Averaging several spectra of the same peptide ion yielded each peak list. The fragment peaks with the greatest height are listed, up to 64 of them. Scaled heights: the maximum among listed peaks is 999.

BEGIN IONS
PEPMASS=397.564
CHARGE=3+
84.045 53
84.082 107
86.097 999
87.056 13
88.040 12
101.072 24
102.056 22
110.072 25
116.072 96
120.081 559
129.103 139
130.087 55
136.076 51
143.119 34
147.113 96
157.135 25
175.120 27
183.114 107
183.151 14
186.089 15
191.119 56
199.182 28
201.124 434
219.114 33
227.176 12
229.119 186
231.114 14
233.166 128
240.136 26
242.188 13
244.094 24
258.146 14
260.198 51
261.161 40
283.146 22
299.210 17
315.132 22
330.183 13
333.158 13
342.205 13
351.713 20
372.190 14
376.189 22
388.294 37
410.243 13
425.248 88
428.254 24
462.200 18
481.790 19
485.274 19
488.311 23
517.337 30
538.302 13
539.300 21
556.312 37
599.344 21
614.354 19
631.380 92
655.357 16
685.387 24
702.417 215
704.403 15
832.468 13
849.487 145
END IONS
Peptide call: LDLFANEKLK, high
Mods: none
Theoretical neutral mass: 1189.6707 Da
Share of listed intensity explained: 85%
Bonds covered: 9 of 9
Protein's organism: Escherichia coli
Assigned peaks: 84.045 (E-H2O immonium), 84.082 (K-NH3 immonium), 86.097 (L/I immonium), 87.056 (N immonium), 88.040 (D immonium), 102.056 (E immonium), 120.081 (F immonium), 129.103 (y1-H2O), 130.087 (y1-NH3), 147.113 (y1), 186.089 (AN internal), 191.119 (FA-CO internal), 201.124 (a2), 219.114 (FA internal), 229.119 (b2), 233.166 (LF-CO internal), 240.136 (EK-H2O internal), 242.188 (y2-H2O), 244.094 (NE internal), 258.146 (EK internal), 260.198 (y2), 261.161 (LF internal), 315.132 (ANE internal), 333.158 (FAN internal), 342.205 (b3), 351.713 (y6++), 372.190 (NEK internal), 376.189 (DLF internal), 388.294 (y3), 425.248 (y7++), 462.200 (FANE internal), 481.790 (y8++), 485.274 (NEKL internal), 517.337 (y4), 539.300 (y9++), 614.354 (y5-NH3), 631.380 (y5), 685.387 (y6-NH3), 702.417 (y6), 832.468 (y7-NH3), 849.487 (y7)

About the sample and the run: This sample is of Escherichia coli origin. The data were collected using HCD fragmentation.